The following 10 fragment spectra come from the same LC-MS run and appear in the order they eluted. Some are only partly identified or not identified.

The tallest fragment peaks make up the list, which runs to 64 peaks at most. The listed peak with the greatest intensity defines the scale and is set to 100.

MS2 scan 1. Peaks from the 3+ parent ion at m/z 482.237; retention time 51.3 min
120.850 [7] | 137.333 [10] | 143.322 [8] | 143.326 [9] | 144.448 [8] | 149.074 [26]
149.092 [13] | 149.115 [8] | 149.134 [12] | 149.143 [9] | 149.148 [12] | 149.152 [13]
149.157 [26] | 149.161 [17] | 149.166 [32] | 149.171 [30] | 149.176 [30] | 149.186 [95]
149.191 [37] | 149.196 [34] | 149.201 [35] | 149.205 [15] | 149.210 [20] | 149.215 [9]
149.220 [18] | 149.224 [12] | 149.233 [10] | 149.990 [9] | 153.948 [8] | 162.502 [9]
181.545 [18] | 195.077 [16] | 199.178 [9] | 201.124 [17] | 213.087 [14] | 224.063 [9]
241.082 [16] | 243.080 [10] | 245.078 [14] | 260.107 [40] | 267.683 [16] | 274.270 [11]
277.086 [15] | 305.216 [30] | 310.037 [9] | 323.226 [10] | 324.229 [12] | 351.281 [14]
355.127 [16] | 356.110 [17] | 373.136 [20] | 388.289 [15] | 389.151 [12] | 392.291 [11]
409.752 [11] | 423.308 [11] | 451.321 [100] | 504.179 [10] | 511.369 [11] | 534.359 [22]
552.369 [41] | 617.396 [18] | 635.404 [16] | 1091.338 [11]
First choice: MQEDIEM[Oxidation]TK[TMTpro]
Probability: 99%
Alternative assignments: nothing close
Mods: oxidation on M7 and a TMTpro tag on K9
Chemical formula: C53[13C]7H102N12[15N]2O22S2
Peak labels:
451.321: y1+
552.369: y2+
260.107: b2+
305.216: tag ion
534.359: y2-H2O+
373.136: internal-QED
635.404: y3-CH4SO+
355.127: internal-QED-H2O
267.683: y2-H2O++
389.151: b3+
504.179: b4+
243.080: b2-NH3+

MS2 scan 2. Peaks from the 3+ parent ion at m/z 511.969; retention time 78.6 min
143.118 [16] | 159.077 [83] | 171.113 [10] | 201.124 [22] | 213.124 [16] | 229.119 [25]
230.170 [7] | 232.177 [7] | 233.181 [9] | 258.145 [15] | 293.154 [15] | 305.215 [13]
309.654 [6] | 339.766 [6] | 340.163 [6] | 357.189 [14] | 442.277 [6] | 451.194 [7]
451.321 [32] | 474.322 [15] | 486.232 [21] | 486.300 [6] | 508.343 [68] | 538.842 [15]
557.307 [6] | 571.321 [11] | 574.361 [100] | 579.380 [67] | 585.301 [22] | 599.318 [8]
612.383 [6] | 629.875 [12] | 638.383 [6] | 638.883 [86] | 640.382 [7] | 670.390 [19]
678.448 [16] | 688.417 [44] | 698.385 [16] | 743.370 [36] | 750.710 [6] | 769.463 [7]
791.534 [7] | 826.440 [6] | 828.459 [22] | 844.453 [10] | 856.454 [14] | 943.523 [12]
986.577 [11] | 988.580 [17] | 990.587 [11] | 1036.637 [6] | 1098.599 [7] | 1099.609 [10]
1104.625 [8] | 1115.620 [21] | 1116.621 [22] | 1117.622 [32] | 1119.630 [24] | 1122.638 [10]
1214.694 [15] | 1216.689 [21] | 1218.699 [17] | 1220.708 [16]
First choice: SAVEAERLVAGK[TMTpro]
Probability: 99%
Alternative assignments: nothing close
Mods: a TMTpro tag on K12
Chemical formula: C60[13C]7H117N17[15N]2O21
Peak labels:
574.361: y8++
638.883: y9++
159.077: b2+
508.343: y2+
579.380: y3+
688.417: y10++
743.370: b7+
451.321: y1+
229.119: internal-VE
201.124: internal-VE-CO
828.459: a8+
486.232: internal-EAER
678.448: y4+
143.118: internal-AV-CO
258.145: b3+
474.322: y6++
538.842: y7++
357.189: internal-AER
856.454: b8+
305.215: tag ion
629.875: y9-H2O++
171.113: internal-AV
791.534: y5+

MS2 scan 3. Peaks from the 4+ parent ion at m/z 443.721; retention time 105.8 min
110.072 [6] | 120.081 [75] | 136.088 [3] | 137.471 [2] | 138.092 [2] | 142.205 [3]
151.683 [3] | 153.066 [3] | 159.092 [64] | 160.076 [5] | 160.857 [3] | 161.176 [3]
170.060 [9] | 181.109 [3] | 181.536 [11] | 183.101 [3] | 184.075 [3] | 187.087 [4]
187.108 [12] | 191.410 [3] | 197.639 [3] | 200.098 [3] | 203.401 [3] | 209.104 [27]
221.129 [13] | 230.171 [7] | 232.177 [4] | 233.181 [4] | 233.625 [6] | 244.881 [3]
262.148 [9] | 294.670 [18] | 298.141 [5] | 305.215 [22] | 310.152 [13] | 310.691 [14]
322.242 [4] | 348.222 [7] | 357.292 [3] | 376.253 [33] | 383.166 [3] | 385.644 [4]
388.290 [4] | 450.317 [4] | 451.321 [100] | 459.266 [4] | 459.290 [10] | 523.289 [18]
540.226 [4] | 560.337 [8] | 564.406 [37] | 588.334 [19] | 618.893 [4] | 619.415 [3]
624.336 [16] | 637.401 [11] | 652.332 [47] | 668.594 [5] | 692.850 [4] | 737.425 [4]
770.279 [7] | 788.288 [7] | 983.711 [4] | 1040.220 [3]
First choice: AHTM[Oxidation]TDDVTFWK[TMTpro]
Probability: 65%
Alternative assignments: nothing close
Peak labels:
451.321: y1+
120.081: immonium F
159.092: immonium W
209.104: b2+
305.215: tag ion
310.691: y2-NH3++
310.152: b3+
637.401: y2+
770.279: b7-H2O+
788.288: b7+
110.072: immonium H
540.226: b5-H2O+
385.644: b7-H2O++
181.109: a2+

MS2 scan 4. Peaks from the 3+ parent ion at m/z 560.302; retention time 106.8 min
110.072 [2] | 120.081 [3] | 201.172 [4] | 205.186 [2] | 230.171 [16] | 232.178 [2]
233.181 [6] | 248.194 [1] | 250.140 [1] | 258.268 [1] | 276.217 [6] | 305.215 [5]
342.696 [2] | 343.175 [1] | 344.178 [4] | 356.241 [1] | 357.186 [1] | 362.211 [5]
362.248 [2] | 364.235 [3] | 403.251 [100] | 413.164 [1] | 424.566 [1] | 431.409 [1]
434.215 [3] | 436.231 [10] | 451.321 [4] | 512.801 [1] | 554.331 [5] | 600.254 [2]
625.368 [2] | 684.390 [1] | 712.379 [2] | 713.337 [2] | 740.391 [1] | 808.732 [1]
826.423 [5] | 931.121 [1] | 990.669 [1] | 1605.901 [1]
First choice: IIHSGGFNLDACK[TMTpro]
Probability: 90%
Alternative assignments: nothing close
Mods: a TMTpro tag on K13
Chemical formula: C68[13C]7H120N18[15N]2O21S
Peak labels:
305.215: tag ion
554.331: y2+
826.423: b8+
451.321: y1+
364.235: b3+
120.081: immonium F
110.072: immonium H
712.379: b7+
625.368: y3+
740.391: y4+

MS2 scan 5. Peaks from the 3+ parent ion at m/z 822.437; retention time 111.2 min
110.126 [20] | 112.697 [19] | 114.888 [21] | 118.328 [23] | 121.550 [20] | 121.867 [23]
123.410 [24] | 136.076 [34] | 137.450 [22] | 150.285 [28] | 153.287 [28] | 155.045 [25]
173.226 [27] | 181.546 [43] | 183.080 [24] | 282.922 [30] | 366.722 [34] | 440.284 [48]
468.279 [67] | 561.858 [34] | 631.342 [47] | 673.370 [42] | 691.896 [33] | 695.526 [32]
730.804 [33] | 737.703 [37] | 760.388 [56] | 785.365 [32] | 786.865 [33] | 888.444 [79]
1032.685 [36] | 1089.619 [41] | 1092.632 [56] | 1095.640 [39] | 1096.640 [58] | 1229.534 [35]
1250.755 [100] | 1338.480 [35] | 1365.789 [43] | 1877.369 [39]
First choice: [TMTpro]-YYEQPDN[Deamidated]GVLNYPK[TMTpro]R
Probability: 50%
Alternative assignments: nothing close
Peak labels:
1250.755: y8+
888.444: b4+
468.279: b1+
760.388: b3+
440.284: a1+
631.342: b2+
1365.789: y9+
136.076: immonium Y

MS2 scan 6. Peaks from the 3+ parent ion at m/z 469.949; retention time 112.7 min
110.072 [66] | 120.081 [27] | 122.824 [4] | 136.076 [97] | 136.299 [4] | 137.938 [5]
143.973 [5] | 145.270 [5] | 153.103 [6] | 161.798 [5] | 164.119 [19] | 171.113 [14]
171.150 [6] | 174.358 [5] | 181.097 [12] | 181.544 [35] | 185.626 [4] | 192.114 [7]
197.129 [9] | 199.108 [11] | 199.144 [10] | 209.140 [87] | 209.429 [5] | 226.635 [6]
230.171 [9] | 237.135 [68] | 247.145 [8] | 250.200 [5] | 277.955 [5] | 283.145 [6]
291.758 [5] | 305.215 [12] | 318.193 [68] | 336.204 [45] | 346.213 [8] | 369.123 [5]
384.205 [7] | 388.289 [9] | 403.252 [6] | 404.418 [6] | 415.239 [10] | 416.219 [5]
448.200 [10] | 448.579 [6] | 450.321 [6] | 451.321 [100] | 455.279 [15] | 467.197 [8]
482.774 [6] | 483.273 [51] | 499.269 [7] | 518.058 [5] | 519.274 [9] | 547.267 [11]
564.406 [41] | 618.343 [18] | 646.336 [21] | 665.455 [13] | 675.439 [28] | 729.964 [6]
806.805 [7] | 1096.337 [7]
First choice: HVVFYPTLK[TMTpro]
Probability: 99%
Alternative assignments: nothing close
Mods: a TMTpro tag on K9
Chemical formula: C63[13C]7H107N13[15N]2O15
Peak labels:
451.321: y1+
136.076: immonium Y
209.140: a2+
318.193: b3-H2O+
237.135: b2+
110.072: immonium H
483.273: b4+
336.204: b3+
564.406: y2+
120.081: immonium F
646.336: b5+
618.343: a5+
455.279: a4+
171.113: internal-PT-CO
665.455: y3+
305.215: tag ion
181.097: internal-PT-H2O
199.108: internal-PT
199.144: internal-VV
247.145: internal-VF
346.213: internal-VVF
171.150: internal-VV-CO

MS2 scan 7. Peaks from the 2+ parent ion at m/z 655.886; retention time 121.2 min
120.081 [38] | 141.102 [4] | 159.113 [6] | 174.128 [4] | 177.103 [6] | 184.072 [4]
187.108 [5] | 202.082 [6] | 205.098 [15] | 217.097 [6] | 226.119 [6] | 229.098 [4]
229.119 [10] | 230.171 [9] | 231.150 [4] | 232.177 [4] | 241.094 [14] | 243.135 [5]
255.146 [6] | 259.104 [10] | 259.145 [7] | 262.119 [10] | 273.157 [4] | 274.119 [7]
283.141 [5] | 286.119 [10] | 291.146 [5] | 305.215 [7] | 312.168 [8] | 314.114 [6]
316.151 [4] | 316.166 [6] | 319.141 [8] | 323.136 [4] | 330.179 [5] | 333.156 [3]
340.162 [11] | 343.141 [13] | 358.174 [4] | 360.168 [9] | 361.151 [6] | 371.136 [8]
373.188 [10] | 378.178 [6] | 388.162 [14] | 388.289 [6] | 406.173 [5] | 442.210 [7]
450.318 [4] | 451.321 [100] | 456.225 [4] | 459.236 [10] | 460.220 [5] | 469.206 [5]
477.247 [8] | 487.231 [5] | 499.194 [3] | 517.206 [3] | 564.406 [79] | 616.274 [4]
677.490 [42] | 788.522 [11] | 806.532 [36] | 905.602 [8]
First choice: FGGGSVELLK[TMTpro]
Probability: 99%
Alternative assignments: nothing close
Mods: a TMTpro tag on K10
Chemical formula: C54[13C]7H100N12[15N]2O17
Peak labels:
451.321: y1+
564.406: y2+
677.490: y3+
120.081: immonium F
806.532: y4+
205.098: b2+
388.162: b5-H2O+
788.522: y4-H2O+
259.104: internal-GGGS
262.119: b3+
229.119: internal-VE
319.141: b4+
905.602: y5+
305.215: tag ion
378.178: a5+
177.103: a2+
159.113: internal-SV-CO
202.082: internal-GGS
406.173: b5+
487.231: b6-H2O+
187.108: internal-SV
291.146: a4+
243.135: internal-EL
316.151: internal-SVE
616.274: b7-H2O+
184.072: internal-GGS-H2O

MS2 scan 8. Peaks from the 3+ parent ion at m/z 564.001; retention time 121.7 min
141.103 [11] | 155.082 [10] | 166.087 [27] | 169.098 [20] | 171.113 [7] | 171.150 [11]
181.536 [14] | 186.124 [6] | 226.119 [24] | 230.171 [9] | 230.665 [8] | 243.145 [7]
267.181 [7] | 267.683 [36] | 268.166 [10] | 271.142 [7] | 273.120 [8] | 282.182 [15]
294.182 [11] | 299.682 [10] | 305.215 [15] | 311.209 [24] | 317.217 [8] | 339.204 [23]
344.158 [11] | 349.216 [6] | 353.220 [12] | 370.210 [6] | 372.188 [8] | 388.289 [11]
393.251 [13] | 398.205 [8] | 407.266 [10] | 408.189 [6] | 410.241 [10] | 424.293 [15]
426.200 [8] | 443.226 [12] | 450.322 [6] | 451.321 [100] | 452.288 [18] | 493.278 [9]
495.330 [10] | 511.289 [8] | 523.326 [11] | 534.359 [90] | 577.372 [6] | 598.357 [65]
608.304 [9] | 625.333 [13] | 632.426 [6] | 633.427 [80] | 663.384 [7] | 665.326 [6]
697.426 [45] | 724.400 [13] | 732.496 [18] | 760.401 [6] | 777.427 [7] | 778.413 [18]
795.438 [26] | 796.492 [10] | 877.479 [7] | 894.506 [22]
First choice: LGPALATGNVVVM[Oxidation]K[TMTpro]
Probability: 99%
Alternative assignments: nothing close
Mods: oxidation on M13 and a TMTpro tag on K14
Chemical formula: C69[13C]7H133N17[15N]2O21S
Peak labels:
451.321: y1+
534.359: y2-CH4SO+
633.427: y3-CH4SO+
598.357: y2+
697.426: y3+
267.683: y2-CH4SO++
795.438: b9+
226.119: internal-GPA
311.209: a4+
339.204: b4+
894.506: b10+
778.413: b9-NH3+
732.496: y4-CH4SO+
452.288: b5+
282.182: internal-PAL
424.293: a5+
305.215: tag ion
353.220: internal-PALA
344.158: internal-ATGN
523.326: b6+
268.166: b3+
495.330: a6+
299.682: y2++
796.492: y4+
317.217: y3-CH4SO++
511.289: internal-PALATG
372.188: internal-TGNV
273.120: internal-TGN
271.142: internal-GNV
877.479: b10-NH3+
663.384: b8-H2O+
171.113: b2+
777.427: b9-H2O+
349.216: y3++
370.210: internal-GNVV

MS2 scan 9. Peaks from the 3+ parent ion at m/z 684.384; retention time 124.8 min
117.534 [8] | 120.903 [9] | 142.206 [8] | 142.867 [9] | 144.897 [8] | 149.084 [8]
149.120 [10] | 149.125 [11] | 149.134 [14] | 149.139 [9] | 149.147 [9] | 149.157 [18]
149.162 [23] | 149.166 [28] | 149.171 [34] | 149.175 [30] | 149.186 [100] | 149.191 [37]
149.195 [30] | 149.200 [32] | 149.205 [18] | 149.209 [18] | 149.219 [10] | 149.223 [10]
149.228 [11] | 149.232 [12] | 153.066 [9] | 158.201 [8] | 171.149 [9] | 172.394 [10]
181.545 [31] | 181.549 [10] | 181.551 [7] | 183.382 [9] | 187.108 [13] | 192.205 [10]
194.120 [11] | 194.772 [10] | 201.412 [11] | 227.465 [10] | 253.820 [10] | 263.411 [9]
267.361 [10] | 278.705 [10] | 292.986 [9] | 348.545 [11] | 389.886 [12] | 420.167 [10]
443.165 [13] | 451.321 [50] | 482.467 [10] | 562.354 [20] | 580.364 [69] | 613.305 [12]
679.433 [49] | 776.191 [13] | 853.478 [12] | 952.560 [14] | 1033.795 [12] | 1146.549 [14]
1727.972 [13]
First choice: VSLQQSPLVM[Oxidation]SSVVEK[TMTpro]
Probability: 90%
Alternative assignments: nothing close
Mods: oxidation on M10 and a TMTpro tag on K16
Chemical formula: C83[13C]7H156N20[15N]2O29S
Peak labels:
580.364: y2+
451.321: y1+
679.433: y3+
562.354: y2-H2O+
187.108: b2+
853.478: b8+

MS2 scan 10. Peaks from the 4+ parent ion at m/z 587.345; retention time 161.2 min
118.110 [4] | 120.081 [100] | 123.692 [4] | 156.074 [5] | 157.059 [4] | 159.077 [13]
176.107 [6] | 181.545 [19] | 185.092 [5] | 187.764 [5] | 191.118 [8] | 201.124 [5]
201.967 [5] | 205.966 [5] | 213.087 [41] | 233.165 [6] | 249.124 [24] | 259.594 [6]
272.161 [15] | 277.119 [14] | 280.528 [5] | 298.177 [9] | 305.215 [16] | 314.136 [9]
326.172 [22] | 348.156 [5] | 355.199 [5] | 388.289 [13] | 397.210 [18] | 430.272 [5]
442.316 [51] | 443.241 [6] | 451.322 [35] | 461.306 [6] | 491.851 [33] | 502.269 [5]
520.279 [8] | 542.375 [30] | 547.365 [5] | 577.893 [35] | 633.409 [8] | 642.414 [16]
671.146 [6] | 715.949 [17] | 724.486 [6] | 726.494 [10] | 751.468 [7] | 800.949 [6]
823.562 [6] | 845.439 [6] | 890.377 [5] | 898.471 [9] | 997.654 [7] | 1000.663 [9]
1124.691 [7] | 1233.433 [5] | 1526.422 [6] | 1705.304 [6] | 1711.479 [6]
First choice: TGLFTPDLAFEATVK[TMTpro]K[TMTpro]
Probability: 99%
Alternative assignments: nothing close
Mods: a TMTpro tag on K15 and a TMTpro tag on K16
Chemical formula: C97[13C]14H178N20[15N]4O30
Peak labels:
120.081: immonium F
442.316: y2++
213.087: internal-PD
451.322: y1+
577.893: y5++
491.851: y3++
542.375: y4++
249.124: internal-FT
326.172: internal-PDL
397.210: internal-PDLA
715.949: y7++
642.414: y6++
305.215: tag ion
272.161: b3+
277.119: internal-FE
159.077: b2+
898.471: b9-H2O+
314.136: internal-TPD
520.279: b5+
633.409: y6-H2O++
751.468: y8++
845.439: b8+
201.124: internal-TV
348.156: internal-AFE
502.269: b5-H2O+
185.092: internal-PD-CO

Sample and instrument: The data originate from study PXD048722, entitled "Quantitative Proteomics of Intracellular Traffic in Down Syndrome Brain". The sample analysed here came from Mus musculus. The sample: strain: Ts65Dn x B6C3F1 offspring; material: cerebral cortex synaptic fraction; extract: Triton-insoluble synaptic fraction. The peptides come from proteins digested with trypsin. MS instrument: Orbitrap Fusion.